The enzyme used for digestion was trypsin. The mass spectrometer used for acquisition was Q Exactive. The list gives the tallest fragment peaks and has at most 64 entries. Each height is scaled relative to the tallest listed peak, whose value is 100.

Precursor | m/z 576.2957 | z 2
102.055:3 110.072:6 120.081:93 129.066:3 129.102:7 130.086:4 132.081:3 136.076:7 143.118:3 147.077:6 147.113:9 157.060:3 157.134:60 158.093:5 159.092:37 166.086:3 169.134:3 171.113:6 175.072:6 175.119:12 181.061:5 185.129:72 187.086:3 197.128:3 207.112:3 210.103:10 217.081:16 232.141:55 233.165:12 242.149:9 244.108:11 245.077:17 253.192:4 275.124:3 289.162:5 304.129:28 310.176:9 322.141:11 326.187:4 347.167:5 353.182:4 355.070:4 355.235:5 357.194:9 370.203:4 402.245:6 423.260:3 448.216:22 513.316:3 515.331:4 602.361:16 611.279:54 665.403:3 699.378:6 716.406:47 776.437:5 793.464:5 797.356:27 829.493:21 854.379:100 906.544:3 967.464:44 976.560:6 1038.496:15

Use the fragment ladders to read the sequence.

The precursor has m/z 576.2957 and charge 2+, which gives a neutral mass of 1150.577 Da.

y series from the C-terminal end, starting value H2O + H+ (19.018):
y1 175.119: +156.101 = R
y2 232.141: +57.022 = G
y3 347.167: +115.026 = D
y4 448.216: +101.049 = T
y5 611.279: +163.063 = Y
y6 797.356: +186.077 = W
y7 854.379: +57.023 = G
y8 967.464: +113.085 = L/I
y9 1038.496: +71.032 = A
Difference between MH+ and the last y ion: 113.09 = L/I

The b ions, taken from the N-terminus, build up from a proton (1.007):
b2 185.129: +184.122 = possibly A + L/I
b4 355.235: +170.106 = possibly A + V, or G + L/I

The peptide comes out as LALGWYTDGR, calculated mass 1150.577 Da. Note that the steps do not separate L from I.

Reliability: 99%
Marked peaks:
Y immonium	136.076
int LG-CO	143.118
a2	157.134
y1-NH3	158.093
W immonium	159.092
int LG	171.113
y1	175.119
b2	185.129
int TD	217.081
y2	232.141
int ALG	242.149
int GW	244.108
y3	347.167
b4	355.235
int LGW	357.194
y4	448.216
y5	611.279
y6	797.356
y7	854.379
y8	967.464
y9	1038.496